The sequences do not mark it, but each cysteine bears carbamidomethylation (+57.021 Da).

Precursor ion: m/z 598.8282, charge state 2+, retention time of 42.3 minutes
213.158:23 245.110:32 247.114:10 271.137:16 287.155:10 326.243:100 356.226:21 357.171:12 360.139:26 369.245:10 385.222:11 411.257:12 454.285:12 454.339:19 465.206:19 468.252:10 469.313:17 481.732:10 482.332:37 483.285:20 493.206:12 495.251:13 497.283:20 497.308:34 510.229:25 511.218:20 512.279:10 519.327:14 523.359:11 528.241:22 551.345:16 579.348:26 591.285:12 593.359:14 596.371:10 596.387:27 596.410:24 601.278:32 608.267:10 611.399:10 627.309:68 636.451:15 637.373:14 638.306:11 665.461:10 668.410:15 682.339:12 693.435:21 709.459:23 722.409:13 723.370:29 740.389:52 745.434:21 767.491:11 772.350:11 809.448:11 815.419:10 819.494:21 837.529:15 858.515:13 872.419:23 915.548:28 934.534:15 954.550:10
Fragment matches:
213.16	b2
245.11	y2
271.14	internal-VGN
326.24	b3
360.14	y3
454.34	a5
482.33	b5
579.35	b6-NH3
596.37	b6
601.28	y6
709.46	b7
772.35	y8
819.49	b9-H2O
837.53	b9
934.53	b10-H2O
Match: VILVGNLGADPE
Confidence: almost certain
Other contenders: none
Mods: none; Molecular formula: C53H89N13O18; Calculated monoisotopic mass: 1195.6449 Da; Error: -2.5 ppm; Cleavages seen: 8 of 11; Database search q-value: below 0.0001; From protein: Single-stranded DNA-binding protein (ssb, Q9A894); Protein positions: 8-19; Organism: Caulobacter vibrioides; Precursor neutral mass: 1195.642 Da; Cleavage: one end was not made by the enzyme

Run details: This one is from Caulobacter vibrioides NA1000. Conditions of this sample: strain: NA1000; medium: PYE. Peptides were generated by digestion with trypsin. Data acquired on timsTOF Pro.